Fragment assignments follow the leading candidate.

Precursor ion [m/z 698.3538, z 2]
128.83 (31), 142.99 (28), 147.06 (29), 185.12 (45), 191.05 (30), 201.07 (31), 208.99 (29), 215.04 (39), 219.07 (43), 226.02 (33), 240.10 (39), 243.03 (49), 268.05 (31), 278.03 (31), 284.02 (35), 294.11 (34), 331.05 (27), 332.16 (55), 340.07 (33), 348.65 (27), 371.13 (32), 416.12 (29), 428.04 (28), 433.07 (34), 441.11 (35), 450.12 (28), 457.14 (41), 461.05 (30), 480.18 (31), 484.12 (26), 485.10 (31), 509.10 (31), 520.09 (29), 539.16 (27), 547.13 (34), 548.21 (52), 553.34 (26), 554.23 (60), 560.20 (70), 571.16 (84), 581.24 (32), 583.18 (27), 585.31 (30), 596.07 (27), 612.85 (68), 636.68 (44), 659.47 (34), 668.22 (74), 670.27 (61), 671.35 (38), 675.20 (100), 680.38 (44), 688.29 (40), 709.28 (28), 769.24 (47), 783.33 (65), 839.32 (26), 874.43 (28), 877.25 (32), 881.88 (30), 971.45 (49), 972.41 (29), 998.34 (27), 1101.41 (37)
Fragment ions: 147.06 (y1), 294.11 (y2), 457.14 (y3), 571.16 (y4), 670.27 (y5), 783.33 (y6), 520.09 (y8(2+)), 243.03 (b2), 485.10 (b4), 226.02 (b2-NH3), 340.07 (b3-NH3), 596.07 (b5-NH3), 709.28 (b6-NH3), 215.04 (a2)
Top hit: NQNQQLVNYFK (0.99)
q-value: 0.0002
Protein: Uncharacterized protein (Tery_3109, Q10ZT2)
Organism: Trichodesmium erythraeum
Observed mass: 1394.693 Da
Order not fixed by the main ion series: N1-Q2

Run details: The origin of the sample is Trichodesmium erythraeum IMS101. Conditions of this sample: strain: IMS101. Digested with trypsin. Mass spectrometer used: Orbitrap Fusion. Low-resolution MS/MS; allow 0.5 m/z on fragment masses.